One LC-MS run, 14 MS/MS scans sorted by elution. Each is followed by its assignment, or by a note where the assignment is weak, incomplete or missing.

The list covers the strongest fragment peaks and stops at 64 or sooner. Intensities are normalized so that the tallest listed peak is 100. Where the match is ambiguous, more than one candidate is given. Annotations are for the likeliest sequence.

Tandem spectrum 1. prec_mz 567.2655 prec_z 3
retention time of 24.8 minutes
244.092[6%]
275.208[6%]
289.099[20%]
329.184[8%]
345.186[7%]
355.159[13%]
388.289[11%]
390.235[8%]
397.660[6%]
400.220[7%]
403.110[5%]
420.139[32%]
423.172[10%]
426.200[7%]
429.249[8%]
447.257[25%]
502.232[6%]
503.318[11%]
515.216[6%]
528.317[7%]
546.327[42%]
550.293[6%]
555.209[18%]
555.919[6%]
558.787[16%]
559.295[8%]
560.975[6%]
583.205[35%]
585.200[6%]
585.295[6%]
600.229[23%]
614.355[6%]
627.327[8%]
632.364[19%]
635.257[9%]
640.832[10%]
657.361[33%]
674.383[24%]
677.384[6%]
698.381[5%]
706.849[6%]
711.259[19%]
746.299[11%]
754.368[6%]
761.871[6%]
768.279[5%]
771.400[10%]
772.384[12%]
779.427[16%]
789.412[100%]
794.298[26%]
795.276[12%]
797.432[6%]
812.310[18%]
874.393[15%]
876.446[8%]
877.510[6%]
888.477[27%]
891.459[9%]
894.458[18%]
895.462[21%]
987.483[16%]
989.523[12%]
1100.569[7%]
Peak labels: no ion series assigned
Sequences that fit: none found

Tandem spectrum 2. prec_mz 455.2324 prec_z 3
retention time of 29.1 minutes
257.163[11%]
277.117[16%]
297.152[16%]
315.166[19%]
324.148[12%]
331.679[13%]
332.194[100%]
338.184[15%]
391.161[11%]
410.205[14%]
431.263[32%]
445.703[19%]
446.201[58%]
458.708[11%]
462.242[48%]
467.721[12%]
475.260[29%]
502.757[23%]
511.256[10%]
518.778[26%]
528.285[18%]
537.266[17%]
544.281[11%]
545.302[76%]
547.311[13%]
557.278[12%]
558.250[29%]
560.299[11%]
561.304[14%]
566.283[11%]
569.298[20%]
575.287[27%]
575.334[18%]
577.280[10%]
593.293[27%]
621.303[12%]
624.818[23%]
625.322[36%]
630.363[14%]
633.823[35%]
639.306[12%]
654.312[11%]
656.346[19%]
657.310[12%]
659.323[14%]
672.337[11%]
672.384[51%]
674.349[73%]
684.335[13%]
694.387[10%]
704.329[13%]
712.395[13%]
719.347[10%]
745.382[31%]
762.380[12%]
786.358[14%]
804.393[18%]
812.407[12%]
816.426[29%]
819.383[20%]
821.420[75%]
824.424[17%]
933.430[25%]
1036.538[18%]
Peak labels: 332.19 [y3]; 431.26 [y4]; 545.30 [y5]; 674.35 [y6]; 821.42 [y7]; 475.26 [y8++]; 1036.54 [y9]; 518.78 [y9++]; 569.30 [y10++]; 633.82 [y11++]; 819.38 [b7]; 410.21 [b7++]; 933.43 [b8]; 257.16 [y2-H2O]; 315.17 [y3-NH3]; 528.29 [y5-NH3]; 656.35 [y6-H2O]; 657.31 [y6-NH3]; 804.39 [y7-NH3]; 560.30 [y10-H2O++]; 624.82 [y11-H2O++]; 672.34 [b6-H2O]; 458.71 [b8-NH3++]; 277.12 [int. FE]; 391.16 [int. FEN]; 625.32 [y11-H2O++ isotope]
Sequences that fit:
  PETSKFENVGQK: 99%

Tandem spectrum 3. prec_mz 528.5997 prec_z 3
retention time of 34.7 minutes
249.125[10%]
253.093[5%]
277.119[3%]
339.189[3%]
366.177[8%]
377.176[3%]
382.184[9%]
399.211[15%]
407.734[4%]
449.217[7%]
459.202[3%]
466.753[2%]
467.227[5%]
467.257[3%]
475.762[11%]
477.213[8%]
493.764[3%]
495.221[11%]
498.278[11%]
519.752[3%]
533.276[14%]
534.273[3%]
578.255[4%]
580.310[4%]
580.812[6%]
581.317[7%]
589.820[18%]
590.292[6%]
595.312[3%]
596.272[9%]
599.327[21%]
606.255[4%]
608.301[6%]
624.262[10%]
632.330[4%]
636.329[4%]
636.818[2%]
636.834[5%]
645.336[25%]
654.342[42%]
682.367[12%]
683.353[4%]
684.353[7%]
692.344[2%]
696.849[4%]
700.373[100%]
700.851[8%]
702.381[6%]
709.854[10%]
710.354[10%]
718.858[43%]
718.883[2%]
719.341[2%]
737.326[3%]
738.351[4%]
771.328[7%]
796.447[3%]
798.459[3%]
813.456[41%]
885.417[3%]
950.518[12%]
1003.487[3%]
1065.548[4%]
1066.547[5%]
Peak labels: no ion series assigned
Sequences that fit: no confident match

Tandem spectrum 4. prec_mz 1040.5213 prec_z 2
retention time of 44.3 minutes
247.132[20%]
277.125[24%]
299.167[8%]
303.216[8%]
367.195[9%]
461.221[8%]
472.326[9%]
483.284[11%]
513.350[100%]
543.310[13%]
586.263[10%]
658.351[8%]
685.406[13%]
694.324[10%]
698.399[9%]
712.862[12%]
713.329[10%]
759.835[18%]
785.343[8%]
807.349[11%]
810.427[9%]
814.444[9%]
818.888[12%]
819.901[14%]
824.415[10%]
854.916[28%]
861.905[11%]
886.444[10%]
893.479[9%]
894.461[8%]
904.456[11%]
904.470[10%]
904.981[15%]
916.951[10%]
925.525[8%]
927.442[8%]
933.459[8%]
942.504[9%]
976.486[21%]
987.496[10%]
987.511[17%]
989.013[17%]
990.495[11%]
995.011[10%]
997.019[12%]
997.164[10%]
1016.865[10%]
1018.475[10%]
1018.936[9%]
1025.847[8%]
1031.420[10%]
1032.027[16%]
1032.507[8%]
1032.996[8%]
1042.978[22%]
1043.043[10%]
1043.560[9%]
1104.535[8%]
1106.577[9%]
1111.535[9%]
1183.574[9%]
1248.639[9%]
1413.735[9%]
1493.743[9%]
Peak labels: 303.22 [y2]; 513.35 [y4]; 685.41 [y6]; 814.44 [y7]; 1111.54 [y9]; 712.86 [y12++]; 1106.58 [b10]
Sequences that fit:
  C(+57.02)IVAPDTVIHC(+57.02)EGDPIKR: 80%

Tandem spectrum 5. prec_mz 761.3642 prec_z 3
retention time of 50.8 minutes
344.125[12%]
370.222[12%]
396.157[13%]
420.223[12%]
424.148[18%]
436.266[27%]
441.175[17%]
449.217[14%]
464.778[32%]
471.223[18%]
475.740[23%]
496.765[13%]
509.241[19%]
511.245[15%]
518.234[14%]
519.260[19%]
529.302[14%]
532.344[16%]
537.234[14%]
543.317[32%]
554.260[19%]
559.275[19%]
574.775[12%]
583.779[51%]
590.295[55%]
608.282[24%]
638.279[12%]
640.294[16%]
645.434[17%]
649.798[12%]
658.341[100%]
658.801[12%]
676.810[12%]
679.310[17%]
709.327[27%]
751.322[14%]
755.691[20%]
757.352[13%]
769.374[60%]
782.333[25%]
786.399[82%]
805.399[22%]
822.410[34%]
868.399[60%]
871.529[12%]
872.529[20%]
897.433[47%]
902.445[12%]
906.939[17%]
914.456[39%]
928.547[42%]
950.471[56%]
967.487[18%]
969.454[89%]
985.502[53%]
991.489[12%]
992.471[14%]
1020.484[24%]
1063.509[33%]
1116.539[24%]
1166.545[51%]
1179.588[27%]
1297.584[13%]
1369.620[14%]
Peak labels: 543.32 [y5]; 658.34 [y6]; 786.40 [y7]; 914.46 [y8]; 985.50 [y9]; 1116.54 [y10]; 471.22 [b4]; 608.28 [b5]; 709.33 [b6]; 822.41 [b7]; 950.47 [b8]; 475.74 [b8++]; 519.26 [b9++]; 1166.55 [b10]; 583.78 [b10++]; 1297.58 [b11]; 769.37 [y7-NH3]; 897.43 [y8-NH3]; 449.22 [y8-NH3++]; 967.49 [y9-H2O]; 805.40 [b7-NH3]; 1020.48 [b9-NH3]; 574.78 [b10-H2O++]; 640.29 [b11-H2O++]; 755.69 [p-NH3+++]
Sequences that fit:
  DNQIHTLQSEMAQQDET(-18.01)IAK: 50%
  DNQIHTLQSEMAQQDE(-18.01)TIAK: 25%
  DNQIHTLQSEMAQQD(-18.01)ETIAK: 10%
Same sequence; the site is what is uncertain.

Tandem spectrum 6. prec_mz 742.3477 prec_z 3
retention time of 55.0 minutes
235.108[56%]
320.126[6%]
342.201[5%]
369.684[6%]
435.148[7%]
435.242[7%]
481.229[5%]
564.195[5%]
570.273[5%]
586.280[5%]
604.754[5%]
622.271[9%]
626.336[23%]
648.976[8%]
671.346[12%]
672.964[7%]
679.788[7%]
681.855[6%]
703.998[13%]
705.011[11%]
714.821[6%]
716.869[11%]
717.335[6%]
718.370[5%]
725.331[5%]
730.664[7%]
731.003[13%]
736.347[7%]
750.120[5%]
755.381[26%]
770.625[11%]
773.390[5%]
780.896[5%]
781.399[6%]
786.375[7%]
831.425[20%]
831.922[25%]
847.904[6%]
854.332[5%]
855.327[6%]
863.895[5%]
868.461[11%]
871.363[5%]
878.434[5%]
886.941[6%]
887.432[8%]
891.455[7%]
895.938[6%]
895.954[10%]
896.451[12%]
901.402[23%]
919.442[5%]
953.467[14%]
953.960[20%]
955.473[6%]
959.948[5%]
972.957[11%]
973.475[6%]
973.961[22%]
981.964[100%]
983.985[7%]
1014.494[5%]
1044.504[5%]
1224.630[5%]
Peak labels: 626.34 [y4]; 755.38 [y5]; 868.46 [y6]; 1224.63 [y9]; 716.87 [y11++]; 780.90 [y12++]; 831.43 [y13++]; 895.94 [y14++]; 953.47 [y15++]; 981.96 [y16++]; 320.13 [b3]; 435.15 [b4]; 564.20 [b5]; 369.68 [y5-NH3++]; 886.94 [y14-H2O++]; 887.43 [y14-NH3++]; 972.96 [y16-H2O++]; 235.11 [a2]; 736.35 [p-H2O+++]; 781.40 [y12++ isotope]; 831.92 [y13++ isotope]
Sequences that fit:
  DFGDETQAHDQLLEYMK(+57.02)K: 65%
  DFGDETQAHDQLLEYMKK(+57.02): 5%
Same sequence; the site is what is uncertain.

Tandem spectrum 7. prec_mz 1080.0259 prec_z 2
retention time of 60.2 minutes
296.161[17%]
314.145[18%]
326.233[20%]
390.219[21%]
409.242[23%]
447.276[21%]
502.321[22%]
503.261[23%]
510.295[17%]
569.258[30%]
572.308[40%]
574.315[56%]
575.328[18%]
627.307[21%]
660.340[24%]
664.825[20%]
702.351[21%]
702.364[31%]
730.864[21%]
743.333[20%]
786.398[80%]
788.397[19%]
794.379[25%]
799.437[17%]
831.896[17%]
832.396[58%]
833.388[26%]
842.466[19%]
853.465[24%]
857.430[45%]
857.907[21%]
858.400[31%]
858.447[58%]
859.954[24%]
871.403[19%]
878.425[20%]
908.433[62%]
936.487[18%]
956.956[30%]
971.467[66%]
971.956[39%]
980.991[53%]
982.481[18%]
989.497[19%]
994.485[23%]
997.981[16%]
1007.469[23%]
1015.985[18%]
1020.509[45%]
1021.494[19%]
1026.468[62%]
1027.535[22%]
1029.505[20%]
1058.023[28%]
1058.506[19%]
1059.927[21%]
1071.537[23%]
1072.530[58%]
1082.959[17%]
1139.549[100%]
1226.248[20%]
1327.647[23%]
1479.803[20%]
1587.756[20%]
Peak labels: 574.32 [y5]; 786.40 [y7]; 857.43 [y8]; 1020.51 [y9]; 1327.65 [y11]; 1587.76 [y13]; 794.38 [y13++]; 980.99 [y16++]; 1029.51 [y17++]; 296.16 [b3]; 409.24 [b4]; 572.31 [b5]; 832.40 [b7]; 1026.47 [b8]; 1139.55 [b9]; 857.91 [b14++]; 971.47 [b16++]; 971.96 [y16-H2O++]; 997.98 [b17-H2O++]; 569.26 [int. PDEVQ]
Sequences that fit:
  TPPLYEMH(+57.02)IYAPDEVQAK: 65%
  TPPLYEM(+57.02)HIYAPDEVQAK: 10%
Same sequence; the site is what is uncertain.

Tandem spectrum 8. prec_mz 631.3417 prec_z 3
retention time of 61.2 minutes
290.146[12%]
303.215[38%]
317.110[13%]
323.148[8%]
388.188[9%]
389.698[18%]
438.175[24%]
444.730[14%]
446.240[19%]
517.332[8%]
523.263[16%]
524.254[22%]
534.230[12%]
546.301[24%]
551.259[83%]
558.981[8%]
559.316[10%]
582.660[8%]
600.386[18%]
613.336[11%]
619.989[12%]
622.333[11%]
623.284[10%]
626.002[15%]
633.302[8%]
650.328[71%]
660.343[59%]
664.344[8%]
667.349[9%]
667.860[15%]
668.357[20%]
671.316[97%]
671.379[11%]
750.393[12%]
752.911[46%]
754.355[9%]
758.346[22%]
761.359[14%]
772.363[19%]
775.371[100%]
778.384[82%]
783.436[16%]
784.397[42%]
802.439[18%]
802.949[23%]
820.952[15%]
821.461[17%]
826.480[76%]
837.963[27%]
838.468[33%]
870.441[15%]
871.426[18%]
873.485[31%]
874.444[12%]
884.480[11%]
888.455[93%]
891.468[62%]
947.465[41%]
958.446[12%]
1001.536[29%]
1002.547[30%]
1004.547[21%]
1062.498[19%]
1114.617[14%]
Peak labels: no ion series assigned
Sequences that fit: unidentified

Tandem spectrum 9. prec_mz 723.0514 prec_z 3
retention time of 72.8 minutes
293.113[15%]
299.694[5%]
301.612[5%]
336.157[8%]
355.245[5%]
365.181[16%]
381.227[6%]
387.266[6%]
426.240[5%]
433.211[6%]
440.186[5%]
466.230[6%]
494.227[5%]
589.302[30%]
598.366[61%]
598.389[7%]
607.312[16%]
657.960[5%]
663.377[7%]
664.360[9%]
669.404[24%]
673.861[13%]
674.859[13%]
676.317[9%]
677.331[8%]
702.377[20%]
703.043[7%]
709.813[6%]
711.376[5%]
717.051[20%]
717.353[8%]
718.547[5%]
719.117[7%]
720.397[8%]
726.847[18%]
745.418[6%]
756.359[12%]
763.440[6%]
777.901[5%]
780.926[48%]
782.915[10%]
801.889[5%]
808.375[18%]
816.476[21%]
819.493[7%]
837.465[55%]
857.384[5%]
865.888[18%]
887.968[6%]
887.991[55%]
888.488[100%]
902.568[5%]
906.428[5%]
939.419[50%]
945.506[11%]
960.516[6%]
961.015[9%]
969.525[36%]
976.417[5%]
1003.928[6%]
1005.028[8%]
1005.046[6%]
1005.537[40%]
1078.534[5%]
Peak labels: no ion series assigned
Sequences that fit: no confident match

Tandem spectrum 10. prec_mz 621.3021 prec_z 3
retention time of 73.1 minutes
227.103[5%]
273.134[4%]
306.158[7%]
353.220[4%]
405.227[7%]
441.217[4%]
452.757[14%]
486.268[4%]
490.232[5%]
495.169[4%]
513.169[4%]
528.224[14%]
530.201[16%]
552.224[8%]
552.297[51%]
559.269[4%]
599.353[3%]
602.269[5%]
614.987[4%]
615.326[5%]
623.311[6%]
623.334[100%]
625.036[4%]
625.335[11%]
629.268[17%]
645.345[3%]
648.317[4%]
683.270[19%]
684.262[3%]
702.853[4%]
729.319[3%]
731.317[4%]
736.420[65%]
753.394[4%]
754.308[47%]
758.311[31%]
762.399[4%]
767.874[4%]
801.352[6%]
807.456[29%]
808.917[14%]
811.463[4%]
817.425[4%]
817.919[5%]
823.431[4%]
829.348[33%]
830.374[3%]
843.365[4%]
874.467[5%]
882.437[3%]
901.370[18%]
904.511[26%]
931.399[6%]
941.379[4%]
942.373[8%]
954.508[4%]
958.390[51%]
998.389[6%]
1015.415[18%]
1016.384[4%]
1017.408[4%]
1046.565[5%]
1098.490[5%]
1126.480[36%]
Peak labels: 306.16 [y2]; 405.23 [y3]; 552.30 [y4]; 623.33 [y5]; 736.42 [y6]; 807.46 [y7]; 904.51 [y8]; 452.76 [y8++]; 530.20 [b4]; 629.27 [b5]; 758.31 [b6]; 829.35 [b7]; 958.39 [b8]; 528.22 [b9++]; 1126.48 [b10]; 513.17 [b4-NH3]; 801.35 [a7]; 1098.49 [a10]; 227.10 [int. EP]; 353.22 [int. PALA]; 599.35 [int. PALAFV]
Sequences that fit:
  N(+0.98)NYHVEAEPALAFVMR: 60%
  NN(+0.98)YHVEAEPALAFVMR: 35%
Same sequence; the site is what is uncertain.

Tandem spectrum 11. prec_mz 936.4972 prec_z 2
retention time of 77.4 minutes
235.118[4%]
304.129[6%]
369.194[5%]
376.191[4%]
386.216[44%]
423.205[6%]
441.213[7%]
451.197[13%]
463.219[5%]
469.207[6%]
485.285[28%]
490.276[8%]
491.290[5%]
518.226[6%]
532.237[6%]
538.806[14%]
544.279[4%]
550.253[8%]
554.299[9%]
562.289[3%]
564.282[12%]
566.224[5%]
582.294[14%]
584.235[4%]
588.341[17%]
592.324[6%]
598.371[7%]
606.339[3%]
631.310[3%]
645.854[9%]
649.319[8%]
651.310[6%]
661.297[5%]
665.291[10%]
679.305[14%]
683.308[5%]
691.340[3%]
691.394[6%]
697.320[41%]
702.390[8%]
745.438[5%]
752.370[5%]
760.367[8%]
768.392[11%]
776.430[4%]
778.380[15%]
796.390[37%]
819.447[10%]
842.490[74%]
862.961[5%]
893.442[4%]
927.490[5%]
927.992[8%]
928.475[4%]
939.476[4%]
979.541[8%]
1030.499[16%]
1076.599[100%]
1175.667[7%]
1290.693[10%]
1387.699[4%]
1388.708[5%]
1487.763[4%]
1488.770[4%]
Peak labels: no ion series assigned
Sequences that fit: no peptide assigned

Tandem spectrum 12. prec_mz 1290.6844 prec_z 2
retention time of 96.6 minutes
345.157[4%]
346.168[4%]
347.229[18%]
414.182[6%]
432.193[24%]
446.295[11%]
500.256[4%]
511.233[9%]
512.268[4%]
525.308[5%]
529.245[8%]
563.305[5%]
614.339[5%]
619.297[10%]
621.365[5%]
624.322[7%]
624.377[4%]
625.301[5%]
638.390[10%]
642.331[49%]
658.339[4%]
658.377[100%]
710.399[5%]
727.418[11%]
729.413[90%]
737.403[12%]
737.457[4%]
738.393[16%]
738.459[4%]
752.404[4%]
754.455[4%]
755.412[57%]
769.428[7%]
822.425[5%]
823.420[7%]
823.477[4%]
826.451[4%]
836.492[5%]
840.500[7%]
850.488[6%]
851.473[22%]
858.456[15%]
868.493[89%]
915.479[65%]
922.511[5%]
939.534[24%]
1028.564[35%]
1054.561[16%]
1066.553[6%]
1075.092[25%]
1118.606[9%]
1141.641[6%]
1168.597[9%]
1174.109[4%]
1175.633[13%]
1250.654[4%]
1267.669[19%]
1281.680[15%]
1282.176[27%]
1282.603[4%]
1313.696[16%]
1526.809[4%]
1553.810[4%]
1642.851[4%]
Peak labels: no ion series assigned
Sequences that fit: no peptide assigned

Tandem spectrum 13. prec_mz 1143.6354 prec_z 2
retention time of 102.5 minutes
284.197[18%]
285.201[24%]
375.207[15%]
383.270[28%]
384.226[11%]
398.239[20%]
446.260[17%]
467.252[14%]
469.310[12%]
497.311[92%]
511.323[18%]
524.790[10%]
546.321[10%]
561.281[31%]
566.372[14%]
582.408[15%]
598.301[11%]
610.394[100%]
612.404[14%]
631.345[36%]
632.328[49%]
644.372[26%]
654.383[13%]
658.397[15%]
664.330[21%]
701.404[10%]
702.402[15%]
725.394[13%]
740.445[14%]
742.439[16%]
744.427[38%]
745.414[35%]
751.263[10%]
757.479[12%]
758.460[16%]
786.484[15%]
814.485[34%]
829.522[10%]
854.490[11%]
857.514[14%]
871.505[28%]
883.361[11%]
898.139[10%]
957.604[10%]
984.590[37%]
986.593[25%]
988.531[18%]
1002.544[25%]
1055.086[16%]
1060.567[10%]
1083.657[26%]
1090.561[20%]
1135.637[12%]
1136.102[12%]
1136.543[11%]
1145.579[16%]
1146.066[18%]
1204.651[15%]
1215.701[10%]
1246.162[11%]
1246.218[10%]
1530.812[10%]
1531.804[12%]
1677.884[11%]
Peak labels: no ion series assigned
Sequences that fit: no reliable match

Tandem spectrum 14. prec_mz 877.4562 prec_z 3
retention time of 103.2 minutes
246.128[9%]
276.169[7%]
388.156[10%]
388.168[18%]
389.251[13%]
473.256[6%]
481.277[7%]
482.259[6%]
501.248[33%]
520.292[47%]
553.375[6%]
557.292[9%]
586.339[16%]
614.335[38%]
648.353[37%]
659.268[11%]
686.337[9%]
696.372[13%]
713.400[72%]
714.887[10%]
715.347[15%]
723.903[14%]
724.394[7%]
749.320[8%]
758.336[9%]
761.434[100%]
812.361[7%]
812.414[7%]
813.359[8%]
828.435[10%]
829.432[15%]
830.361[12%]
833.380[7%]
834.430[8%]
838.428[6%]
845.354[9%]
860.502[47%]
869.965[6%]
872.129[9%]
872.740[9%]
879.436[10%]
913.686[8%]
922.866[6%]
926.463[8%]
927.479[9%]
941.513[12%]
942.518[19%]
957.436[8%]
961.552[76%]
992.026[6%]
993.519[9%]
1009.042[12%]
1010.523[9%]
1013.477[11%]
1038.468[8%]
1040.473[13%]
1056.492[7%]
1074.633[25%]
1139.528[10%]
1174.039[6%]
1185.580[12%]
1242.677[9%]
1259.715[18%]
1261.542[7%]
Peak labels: no ion series assigned
Sequences that fit: no reliable match

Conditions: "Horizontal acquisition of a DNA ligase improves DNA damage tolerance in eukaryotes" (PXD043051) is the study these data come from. Sample from Adineta vaga. Sample details: material: whole animal soluble protein extract. Digest: trypsin. The mass spectrometer was timsTOF Pro.